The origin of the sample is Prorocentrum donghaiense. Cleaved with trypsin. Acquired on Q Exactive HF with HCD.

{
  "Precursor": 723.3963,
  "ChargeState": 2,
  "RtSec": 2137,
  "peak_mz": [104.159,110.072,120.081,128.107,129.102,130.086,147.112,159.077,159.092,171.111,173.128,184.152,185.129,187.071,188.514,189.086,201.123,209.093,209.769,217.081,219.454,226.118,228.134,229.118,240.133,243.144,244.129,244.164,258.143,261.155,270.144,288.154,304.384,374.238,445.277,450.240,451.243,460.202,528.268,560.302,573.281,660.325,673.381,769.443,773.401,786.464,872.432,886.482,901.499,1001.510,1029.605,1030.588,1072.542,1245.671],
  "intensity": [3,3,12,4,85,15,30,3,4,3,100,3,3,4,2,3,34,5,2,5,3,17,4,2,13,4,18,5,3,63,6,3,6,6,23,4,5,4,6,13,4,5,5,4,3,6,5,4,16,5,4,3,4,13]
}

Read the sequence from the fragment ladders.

The precursor m/z of 723.3963 at charge 2+ translates to a neutral mass of 1444.778 Da.

y-ion series, C-terminus onward, starting at 19.018 (water plus a proton):
y1 147.112: +128.094 = K
y2 261.155: +114.043 = N
y3 374.238: +113.083 = L/I
y4 445.277: +71.039 = A
y5 560.302: +115.025 = D
y6 673.381: +113.079 = L/I
y7 786.464: +113.083 = L/I
y8 901.499: +115.035 = D
y9 1029.605: +128.106 = K
y11 1245.671: +216.066 = possibly D + T, or E + S
Final y -> MH+: 200.11 = possibly L/I + S, or T + V

The b ladder begins at 1.007 (a proton) and is read from the N-terminus:
b2 201.123: +200.116 = possibly L/I + S, or T + V
b3 288.154: +87.031 = S
b ion 660.325: +372.171 = a gap consistent with W + W
b ion 773.401: +113.076 = L/I
b ion 886.482: +113.081 = L/I
b ion 1001.510: +115.028 = D
b ion 1072.542: +71.032 = A
From the last b ion to the whole peptide (MH+, less water): 355.23 = residues left unassigned

Between the cleavages of b 288.154 and y 1029.605, by the precursor mass: 129.03 = E

These steps get as far as [200.116 Da]SEKDLLDALNK, leaving the gaps open. L = Leu or Ile.

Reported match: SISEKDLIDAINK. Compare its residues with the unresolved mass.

SI weighs 200.116, for the gap of 200.116.
Peptide mass: 1444.777 Da (calculated).

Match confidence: 99%
What each peak is: 147.112 is y1, 261.155 is y2, 374.238 is y3, 445.277 is y4, 560.302 is y5, 673.381 is y6, 786.464 is y7, 901.499 is y8, 1029.605 is y9, 1245.671 is y11, 201.123 is b2, 288.154 is b3, 660.325 is b6, 773.401 is b7, 886.482 is b8, 1001.510 is b9, 1072.542 is b10, 129.102 is y1-18, 130.086 is y1-17, 243.144 is y2-18, 244.129 is y2-17, 769.443 is y7-17, 270.144 is b3-18, 528.268 is b5-17, 173.128 is a2, 159.077 is internal-DA-28, 185.129 is internal-AI, 187.071 is internal-DA, 189.086 is internal-SE-28, 217.081 is internal-SE, 228.134 is internal-IN, 229.118 is internal-DL, 240.133 is internal-EK-18, 258.143 is internal-EK, 460.202 is internal-SEKD